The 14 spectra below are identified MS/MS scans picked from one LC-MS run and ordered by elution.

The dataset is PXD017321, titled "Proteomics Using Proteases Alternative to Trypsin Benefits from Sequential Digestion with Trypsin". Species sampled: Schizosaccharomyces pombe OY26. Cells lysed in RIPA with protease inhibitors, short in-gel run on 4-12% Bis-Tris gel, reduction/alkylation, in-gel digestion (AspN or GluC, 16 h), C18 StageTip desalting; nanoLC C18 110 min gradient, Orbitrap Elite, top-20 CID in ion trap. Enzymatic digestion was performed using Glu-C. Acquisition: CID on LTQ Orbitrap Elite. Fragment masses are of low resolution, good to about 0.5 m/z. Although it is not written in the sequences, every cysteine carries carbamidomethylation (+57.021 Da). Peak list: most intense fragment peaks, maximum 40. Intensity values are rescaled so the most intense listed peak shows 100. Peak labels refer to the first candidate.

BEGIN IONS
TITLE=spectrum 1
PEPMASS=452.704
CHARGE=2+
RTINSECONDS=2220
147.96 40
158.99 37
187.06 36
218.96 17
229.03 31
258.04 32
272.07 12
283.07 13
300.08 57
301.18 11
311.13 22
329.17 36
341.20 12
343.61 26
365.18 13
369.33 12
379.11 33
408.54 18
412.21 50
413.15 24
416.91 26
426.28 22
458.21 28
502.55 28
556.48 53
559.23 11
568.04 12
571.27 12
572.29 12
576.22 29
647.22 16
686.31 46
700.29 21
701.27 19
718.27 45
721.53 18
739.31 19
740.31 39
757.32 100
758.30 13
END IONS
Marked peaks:
m/z 147.96: y1
m/z 218.96: y2
m/z 576.22: y5
m/z 647.22: y6
m/z 718.27: y7
m/z 187.06: b2
m/z 258.04: b3
m/z 329.17: b4
m/z 458.21: b5
m/z 686.31: b7
m/z 757.32: b8
m/z 700.29: y7-H2O
m/z 311.13: b4-H2O
m/z 739.31: b8-H2O
m/z 740.31: b8-NH3
m/z 158.99: a2
m/z 758.30: b8 M+1
Possible peptides:
1) SVAAENNAE (very high)
Mods: none | Monoisotopic mass: 903.3934 Da | Explained intensity: 52% | Taxon: Schizosaccharomyces pombe | Order taken from the database: S1-V2

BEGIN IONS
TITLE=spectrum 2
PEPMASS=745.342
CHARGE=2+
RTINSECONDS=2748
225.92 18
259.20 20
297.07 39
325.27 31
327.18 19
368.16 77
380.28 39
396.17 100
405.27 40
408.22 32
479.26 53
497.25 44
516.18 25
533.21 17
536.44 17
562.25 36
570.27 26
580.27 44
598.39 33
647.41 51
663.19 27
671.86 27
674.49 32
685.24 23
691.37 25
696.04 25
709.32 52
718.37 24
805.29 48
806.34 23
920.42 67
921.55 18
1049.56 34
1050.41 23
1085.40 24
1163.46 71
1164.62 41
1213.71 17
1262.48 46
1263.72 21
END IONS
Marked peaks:
m/z 405.27: y3
m/z 533.21: y4
m/z 647.41: y5
m/z 718.37: y6
m/z 805.29: y7
m/z 920.42: y8
m/z 1049.56: y9
m/z 1163.46: y10
m/z 1262.48: y11
m/z 327.18: b3
m/z 570.27: b5
m/z 685.24: b6
m/z 1085.40: b10
m/z 1213.71: b11
m/z 671.86: b12++
m/z 259.20: y2-H2O
m/z 516.18: y4-NH3 or y9-H2O++
m/z 806.34: y7 M+1
m/z 921.55: y8 M+1
m/z 1050.41: y9 M+1
m/z 1164.62: y10 M+1
Possible peptides:
1) LNVNEDSANQKEE (very high)
Mods: none | Monoisotopic mass: 1488.6692 Da | Explained intensity: 48% | Taxon: Schizosaccharomyces pombe | Order taken from the database: L1-N2

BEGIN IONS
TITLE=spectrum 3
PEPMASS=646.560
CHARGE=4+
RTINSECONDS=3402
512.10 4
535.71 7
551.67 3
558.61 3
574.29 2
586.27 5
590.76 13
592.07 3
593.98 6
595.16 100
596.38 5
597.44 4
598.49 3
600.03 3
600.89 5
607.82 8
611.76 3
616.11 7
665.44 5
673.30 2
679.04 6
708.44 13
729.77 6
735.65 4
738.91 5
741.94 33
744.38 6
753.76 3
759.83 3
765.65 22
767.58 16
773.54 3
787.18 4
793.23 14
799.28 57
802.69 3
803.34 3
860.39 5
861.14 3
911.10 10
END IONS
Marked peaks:
m/z 767.58: y15++
m/z 911.10: y18++
m/z 708.44: y21+++
m/z 765.65: y23+++
m/z 799.28: y24+++
m/z 741.94: y22+++ or b23+++
Possible peptides:
1) STTATSTLTDAGFGDKSSTAGKHNVE (high)
Mods: none | Monoisotopic mass: 2582.2096 Da | Explained intensity: 37% | Taxon: Schizosaccharomyces pombe | Order taken from the database: S1-T2, A4-T5, S6-L8, T9-A11, G12-E26

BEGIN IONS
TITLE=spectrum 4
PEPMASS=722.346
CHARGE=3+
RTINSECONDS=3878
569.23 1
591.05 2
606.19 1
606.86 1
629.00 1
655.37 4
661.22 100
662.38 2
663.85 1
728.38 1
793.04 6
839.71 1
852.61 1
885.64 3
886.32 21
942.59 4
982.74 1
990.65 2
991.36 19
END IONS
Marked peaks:
m/z 793.04: y13++
m/z 886.32: y14++
m/z 591.05: y14+++
m/z 942.59: y15++
m/z 991.36: y16++
m/z 661.22: y16+++
Possible peptides:
1) AIPLWEEDAKQQAEHDRE (high)
Mods: none | Monoisotopic mass: 2164.0185 Da | Explained intensity: 88% | Taxon: Schizosaccharomyces pombe | Order taken from the database: A1-I2, E6-E18

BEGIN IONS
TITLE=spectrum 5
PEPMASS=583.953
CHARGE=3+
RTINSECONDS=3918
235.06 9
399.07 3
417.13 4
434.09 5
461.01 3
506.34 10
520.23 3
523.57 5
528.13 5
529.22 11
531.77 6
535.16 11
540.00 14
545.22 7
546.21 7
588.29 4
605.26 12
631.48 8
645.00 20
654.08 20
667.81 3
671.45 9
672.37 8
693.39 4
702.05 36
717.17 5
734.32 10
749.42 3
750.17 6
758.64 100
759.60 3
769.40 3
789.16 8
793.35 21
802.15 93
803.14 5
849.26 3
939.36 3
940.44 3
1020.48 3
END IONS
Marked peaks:
m/z 235.06: y2
m/z 540.00: b9++
m/z 588.29: b10++
m/z 645.00: b11++
m/z 702.05: b12++
m/z 758.64: b13++
m/z 506.34: b13+++
m/z 802.15: b14++
m/z 535.16: b14+++
m/z 749.42: b13-H2O++
m/z 793.35: b14-NH3++ or b14-H2O++
Possible peptides:
1) GHYVSKDYQPINLSE (very high)
Mods: none | Monoisotopic mass: 1748.8370 Da | Explained intensity: 65% | Taxon: Schizosaccharomyces pombe | Order taken from the database: G1-Q9

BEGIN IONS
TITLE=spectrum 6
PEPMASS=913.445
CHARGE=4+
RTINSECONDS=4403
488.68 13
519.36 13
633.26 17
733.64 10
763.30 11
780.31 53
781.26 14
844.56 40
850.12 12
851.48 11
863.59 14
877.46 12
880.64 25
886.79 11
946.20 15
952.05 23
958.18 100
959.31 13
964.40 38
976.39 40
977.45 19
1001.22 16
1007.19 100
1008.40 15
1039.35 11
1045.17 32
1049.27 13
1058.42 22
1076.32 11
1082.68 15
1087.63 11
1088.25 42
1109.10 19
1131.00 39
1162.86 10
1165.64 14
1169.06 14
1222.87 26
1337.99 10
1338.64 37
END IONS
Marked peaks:
m/z 519.36: y4
m/z 633.26: y5
m/z 780.31: y6
m/z 976.39: y8
m/z 488.68: y8++
m/z 850.12: b15++
m/z 964.40: b17++
m/z 1165.64: b22++
m/z 1222.87: b23++
m/z 844.56: b24+++
m/z 1338.64: b26++
m/z 958.18: b28+++
m/z 1045.17: b30+++
m/z 1088.25: b31+++
m/z 1131.00: b32+++
m/z 763.30: y6-NH3
m/z 1007.19: b29+++ or b18++
m/z 1058.42: y20++ or b19++
m/z 781.26: y6 M+1
m/z 977.45: y8 M+1
Possible peptides:
1) SKGKITYLKGEAMQYDLSTTGGNSGSPVFNEKNE (high)
Mods: none | Monoisotopic mass: 3649.7570 Da | Explained intensity: 71% | Taxon: Staphylococcus aureus | Order taken from the database: S1-Y15, D16-L17, S18-G22, G25-S26, P27-V28, N33-E34

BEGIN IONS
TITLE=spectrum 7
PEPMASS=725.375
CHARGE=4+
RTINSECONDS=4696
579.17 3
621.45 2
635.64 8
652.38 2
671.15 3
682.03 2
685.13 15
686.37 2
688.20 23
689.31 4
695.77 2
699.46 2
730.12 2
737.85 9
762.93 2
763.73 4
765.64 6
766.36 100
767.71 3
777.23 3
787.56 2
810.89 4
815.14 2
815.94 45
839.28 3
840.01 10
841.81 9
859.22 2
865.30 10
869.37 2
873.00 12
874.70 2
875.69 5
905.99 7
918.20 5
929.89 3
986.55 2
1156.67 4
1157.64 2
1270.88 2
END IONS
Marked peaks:
m/z 688.20: y12++
m/z 766.36: y14++
m/z 699.46: b7
m/z 1156.67: b12
m/z 685.13: b14++
m/z 762.93: b16++
m/z 840.01: b18++
m/z 1157.64: b12 M+1
Possible peptides:
1) IAVVSTKPTDSGIVGVPGGHFCRLSQSE (high)
Mods: only the fixed ones | Monoisotopic mass: 2897.4705 Da | Explained intensity: 48% | Taxon: Schizosaccharomyces pombe | Order taken from the database: I1-K7, P8-G12, I13-V14, G15-V16, P17-G18, G19-E28

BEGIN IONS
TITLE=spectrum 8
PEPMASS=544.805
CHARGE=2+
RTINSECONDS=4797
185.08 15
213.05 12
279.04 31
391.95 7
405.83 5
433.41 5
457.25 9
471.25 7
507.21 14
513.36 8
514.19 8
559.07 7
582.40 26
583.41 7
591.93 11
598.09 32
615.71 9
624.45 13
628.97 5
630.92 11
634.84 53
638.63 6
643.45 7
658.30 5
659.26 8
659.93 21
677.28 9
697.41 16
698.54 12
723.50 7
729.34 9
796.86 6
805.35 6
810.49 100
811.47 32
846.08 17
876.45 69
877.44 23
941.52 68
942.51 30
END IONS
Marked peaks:
m/z 279.04: y2
m/z 507.21: y4
m/z 677.28: y6
m/z 805.35: y7
m/z 876.45: y8
m/z 213.05: b2
m/z 582.40: b6
m/z 697.41: b7
m/z 810.49: b8
m/z 405.83: b8++
m/z 941.52: b9
m/z 471.25: b9++
m/z 659.26: y6-H2O
m/z 185.08: a2
m/z 583.41: b6 M+1
m/z 811.47: b8 M+1
m/z 877.44: y8 M+1
m/z 942.51: b9 M+1
Possible peptides:
1) VIAKGLDIME (very high)
Mods: none | Monoisotopic mass: 1087.5947 Da | Explained intensity: 64% | Taxon: Schizosaccharomyces pombe | Order taken from the database: V1-I2, G5-L6

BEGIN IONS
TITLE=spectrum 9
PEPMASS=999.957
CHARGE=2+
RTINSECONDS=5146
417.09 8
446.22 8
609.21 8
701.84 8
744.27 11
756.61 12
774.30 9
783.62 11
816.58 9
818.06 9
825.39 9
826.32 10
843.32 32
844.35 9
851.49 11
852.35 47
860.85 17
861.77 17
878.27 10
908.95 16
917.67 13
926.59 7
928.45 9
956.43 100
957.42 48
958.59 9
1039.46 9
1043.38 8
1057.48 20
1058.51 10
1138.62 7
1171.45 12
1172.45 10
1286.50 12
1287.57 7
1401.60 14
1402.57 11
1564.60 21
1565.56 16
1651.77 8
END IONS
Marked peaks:
m/z 1043.38: y9
m/z 417.09: b4
m/z 744.27: b7
m/z 843.32: b8
m/z 956.43: b9
m/z 1057.48: b10
m/z 1171.45: b11
m/z 1286.50: b12
m/z 1401.60: b13
m/z 1564.60: b14
m/z 1651.77: b15
m/z 926.59: b17++
m/z 825.39: b8-H2O
m/z 826.32: b8-NH3
m/z 1039.46: b10-H2O
m/z 928.45: a9
m/z 844.35: b8 M+1
m/z 957.42: b9 M+1
m/z 1058.51: b10 M+1
m/z 1172.45: b11 M+1
m/z 1287.57: b12 M+1
m/z 1402.57: b13 M+1
m/z 1565.56: b14 M+1
Possible peptides:
1) MGIDNGRVITNDDYSSIE (very high)
Mods: none | Monoisotopic mass: 1997.9000 Da | Explained intensity: 65% | Taxon: Schizosaccharomyces pombe | Order taken from the database: M1-D4, N5-R7, S16-I17

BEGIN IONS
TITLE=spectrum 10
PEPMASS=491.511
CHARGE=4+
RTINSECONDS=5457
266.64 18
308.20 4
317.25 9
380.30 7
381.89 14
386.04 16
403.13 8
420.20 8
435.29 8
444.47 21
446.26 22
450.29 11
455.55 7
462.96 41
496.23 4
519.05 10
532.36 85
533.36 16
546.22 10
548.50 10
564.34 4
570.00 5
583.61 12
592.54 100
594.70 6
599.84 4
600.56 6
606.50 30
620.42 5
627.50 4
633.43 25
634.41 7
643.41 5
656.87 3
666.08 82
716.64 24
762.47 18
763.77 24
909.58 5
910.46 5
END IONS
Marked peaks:
m/z 435.29: y3
m/z 532.36: y4
m/z 266.64: y4++
m/z 633.43: y5
m/z 317.25: y5++
m/z 420.20: b3
m/z 564.34: b5
m/z 519.05: b9++
m/z 592.54: b10++
m/z 666.08: b11++
m/z 444.47: b11+++
m/z 716.64: b12++
m/z 627.50: y10-H2O++
m/z 403.13: b3-NH3
m/z 546.22: b5-H2O
m/z 656.87: b11-H2O++
m/z 762.47: y6-H2O or b7-NH3
m/z 533.36: y4 M+1
m/z 634.41: y5 M+1
Possible peptides:
1) KYQSGKSAWFFTPLRF (very high)
Mods: none | Monoisotopic mass: 1962.0152 Da | Explained intensity: 66% | Taxon: Schizosaccharomyces pombe | Order taken from the database: K1-Q3, S4-G5, K6-W9, L14-F16

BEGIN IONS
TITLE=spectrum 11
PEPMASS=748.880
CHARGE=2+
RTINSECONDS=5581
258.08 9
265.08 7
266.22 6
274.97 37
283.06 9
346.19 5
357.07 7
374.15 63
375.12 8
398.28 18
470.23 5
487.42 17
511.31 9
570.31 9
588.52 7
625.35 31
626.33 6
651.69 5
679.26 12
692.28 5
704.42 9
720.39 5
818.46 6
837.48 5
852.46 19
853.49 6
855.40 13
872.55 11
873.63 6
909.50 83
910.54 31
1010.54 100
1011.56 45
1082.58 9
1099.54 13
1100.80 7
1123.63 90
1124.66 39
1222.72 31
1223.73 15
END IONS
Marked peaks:
m/z 398.28: y3
m/z 511.31: y4
m/z 625.35: y5
m/z 852.46: y7
m/z 909.50: y8
m/z 1010.54: y9
m/z 1123.63: y10
m/z 1222.72: y11
m/z 274.97: b2
m/z 374.15: b3
m/z 487.42: b4
m/z 872.55: b8
m/z 1099.54: b10
m/z 720.39: y6-H2O
m/z 258.08: b2-NH3
m/z 357.07: b3-NH3
m/z 470.23: b4-NH3
m/z 570.31: b5-H2O
m/z 855.40: b8-NH3
m/z 1082.58: b10-NH3
m/z 346.19: a3
m/z 375.12: b3 M+1
m/z 626.33: y5 M+1
m/z 853.49: y7 M+1
m/z 873.63: b8 M+1
m/z 910.54: y8 M+1
m/z 1011.56: y9 M+1
m/z 1124.66: y10 M+1
m/z 1223.73: y11 M+1
Possible peptides:
1) NCVITGNLNILEH (very high)
Mods: only the fixed ones | Monoisotopic mass: 1495.7453 Da | Explained intensity: 90% | Taxon: Schizosaccharomyces pombe | Order taken from the database: N1-C2, N7-L8, L11-H13

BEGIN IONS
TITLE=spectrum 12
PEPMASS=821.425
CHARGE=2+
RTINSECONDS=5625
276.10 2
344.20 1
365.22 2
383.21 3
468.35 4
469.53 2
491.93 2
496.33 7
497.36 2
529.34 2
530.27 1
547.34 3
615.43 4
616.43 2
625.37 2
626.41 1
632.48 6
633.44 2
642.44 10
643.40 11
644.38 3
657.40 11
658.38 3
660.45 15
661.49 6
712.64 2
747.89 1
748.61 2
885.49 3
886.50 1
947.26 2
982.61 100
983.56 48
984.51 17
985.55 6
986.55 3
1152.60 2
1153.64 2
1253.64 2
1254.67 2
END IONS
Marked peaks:
m/z 657.40: y6
m/z 885.49: y8
m/z 982.61: y9
m/z 491.93: y9++
m/z 1152.60: y11
m/z 276.10: b2
m/z 547.34: b5
m/z 660.45: b6
m/z 985.55: b9
m/z 529.34: b5-H2O
m/z 642.44: b6-H2O
m/z 643.40: b6-NH3
m/z 632.48: a6
m/z 644.38: b6-NH3 M+1
m/z 658.38: y6 M+1
m/z 661.49: b6 M+1
m/z 886.50: y8 M+1
m/z 983.56: y9 M+1
m/z 986.55: b9 M+1
m/z 1153.64: y11 M+1
Possible peptides:
1) FQLTGIPPMPRGQAE (very high)
Mods: none | Monoisotopic mass: 1640.8345 Da | Explained intensity: 79% | Taxon: Schizosaccharomyces pombe | Order taken from the database: F1-Q2, L3-T4, P8-M9, P10-E15

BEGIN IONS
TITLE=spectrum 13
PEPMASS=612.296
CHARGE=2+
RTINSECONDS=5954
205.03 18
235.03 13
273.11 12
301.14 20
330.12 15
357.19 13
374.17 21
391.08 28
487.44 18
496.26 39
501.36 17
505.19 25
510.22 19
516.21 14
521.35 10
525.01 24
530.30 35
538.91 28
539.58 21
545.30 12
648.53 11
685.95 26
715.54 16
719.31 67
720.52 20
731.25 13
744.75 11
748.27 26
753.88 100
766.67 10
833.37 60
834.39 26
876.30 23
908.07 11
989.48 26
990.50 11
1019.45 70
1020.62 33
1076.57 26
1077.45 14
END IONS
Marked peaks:
m/z 205.03: y2
m/z 391.08: y3
m/z 505.19: y4
m/z 748.27: y6
m/z 876.30: y7
m/z 989.48: y8
m/z 235.03: b2
m/z 719.31: b6
m/z 833.37: b7
m/z 1019.45: b8
m/z 510.22: b8++
m/z 731.25: y6-NH3
m/z 330.12: b3-H2O
m/z 516.21: b5-NH3
m/z 538.91: y9++ or b9++
m/z 1076.57: b9 or y9
m/z 834.39: b7 M+1
m/z 990.50: y8 M+1
m/z 1020.62: b8 M+1
Possible peptides:
1) FSIKGWNWGE (very high)
Mods: none | Monoisotopic mass: 1222.5771 Da | Explained intensity: 54% | Taxon: Schizosaccharomyces pombe | Order taken from the database: F1-S2, G5-W6, G9-E10

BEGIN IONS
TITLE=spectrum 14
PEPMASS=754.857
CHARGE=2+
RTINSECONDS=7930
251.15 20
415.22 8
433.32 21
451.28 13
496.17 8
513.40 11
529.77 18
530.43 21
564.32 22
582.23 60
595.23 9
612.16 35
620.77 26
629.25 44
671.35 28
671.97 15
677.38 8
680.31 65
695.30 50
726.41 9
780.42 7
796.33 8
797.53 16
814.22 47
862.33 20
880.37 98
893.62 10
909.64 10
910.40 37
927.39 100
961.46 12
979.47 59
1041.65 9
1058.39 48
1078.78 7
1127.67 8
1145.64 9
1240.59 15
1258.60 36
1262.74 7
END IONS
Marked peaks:
m/z 251.15: y2
m/z 451.28: y4
m/z 582.23: y5
m/z 695.30: y6
m/z 880.37: y8
m/z 979.47: y9
m/z 629.25: b6
m/z 814.22: b8
m/z 927.39: b9
m/z 1058.39: b10
m/z 1258.60: b12
m/z 677.38: y6-H2O
m/z 862.33: y8-H2O
m/z 961.46: y9-H2O
m/z 1262.74: y12-H2O
m/z 612.16: b6-NH3
m/z 796.33: b8-H2O
m/z 910.40: b9-NH3
m/z 1127.67: b11-H2O
m/z 1240.59: b12-H2O
Possible peptides:
1) NNSDVVNAIMSLTM (very high)
Mods: none | Monoisotopic mass: 1507.7011 Da | Explained intensity: 69% | Taxon: Schizosaccharomyces pombe | Order taken from the database: N1-V5, N7-A8, S11-L12, T13-M14